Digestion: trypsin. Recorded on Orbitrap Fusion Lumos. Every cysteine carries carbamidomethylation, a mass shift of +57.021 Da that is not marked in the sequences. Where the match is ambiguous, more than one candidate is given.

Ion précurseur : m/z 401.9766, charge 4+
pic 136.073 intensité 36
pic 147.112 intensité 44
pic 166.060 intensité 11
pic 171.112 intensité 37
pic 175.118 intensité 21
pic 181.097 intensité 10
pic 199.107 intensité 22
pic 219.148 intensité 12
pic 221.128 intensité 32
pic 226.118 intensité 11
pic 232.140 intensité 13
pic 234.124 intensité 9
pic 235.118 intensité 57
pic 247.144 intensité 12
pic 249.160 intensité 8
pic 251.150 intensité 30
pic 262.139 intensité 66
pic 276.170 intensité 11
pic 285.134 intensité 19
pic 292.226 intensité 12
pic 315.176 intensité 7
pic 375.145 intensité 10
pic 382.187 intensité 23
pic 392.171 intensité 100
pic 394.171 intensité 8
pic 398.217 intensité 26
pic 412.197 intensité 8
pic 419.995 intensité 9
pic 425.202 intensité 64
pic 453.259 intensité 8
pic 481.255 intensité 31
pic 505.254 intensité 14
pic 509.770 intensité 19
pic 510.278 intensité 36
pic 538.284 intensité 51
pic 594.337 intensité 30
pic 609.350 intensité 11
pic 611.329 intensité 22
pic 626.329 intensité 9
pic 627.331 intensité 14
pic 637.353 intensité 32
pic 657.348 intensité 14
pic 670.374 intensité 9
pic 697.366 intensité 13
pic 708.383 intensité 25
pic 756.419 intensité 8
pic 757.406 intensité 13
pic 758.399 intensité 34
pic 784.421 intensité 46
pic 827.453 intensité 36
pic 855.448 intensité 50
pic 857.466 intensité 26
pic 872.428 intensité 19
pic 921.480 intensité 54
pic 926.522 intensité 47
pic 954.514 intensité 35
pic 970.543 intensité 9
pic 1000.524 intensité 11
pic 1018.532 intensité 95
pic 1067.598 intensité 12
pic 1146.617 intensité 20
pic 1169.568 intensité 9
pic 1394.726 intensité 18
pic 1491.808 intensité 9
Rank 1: IPTFKPHFVLYDK
Certainty: almost certain
Calculated mass: 1603.8762 Da | Precursor error: +0.6 ppm | Cleavages seen: 9 of 12 | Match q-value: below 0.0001 | From protein: DM10 domain-containing protein (g.18644, A0A1B6FPJ2) | Position in protein: 77-89 | Observed mass: 1603.877 Da | Order taken from the database: I1-F4
Assigned peaks:
- 1018.532: y8
- 262.139: y2
- 425.202: y3
- 921.480: y7
- 538.284: y4
- 784.421: y6
- 147.112: y1
- 510.278: internal FKPH
- 637.353: y5
- 481.255: internal PHFV
- 594.337: internal PHFVL
- 708.383: internal PTFKPH
- 382.187: internal PHF
- 1146.617: y9
- 509.770: y8^2
- 1067.598: b9
- 1000.524: y8-18
Probably co-isolated: LHFLDAICGR/3 at m/z 401.21, with y1 175.118, y2 232.140, b2 251.150, y3 392.171, b3 398.217, y4 505.254, b5 626.329, b6 697.366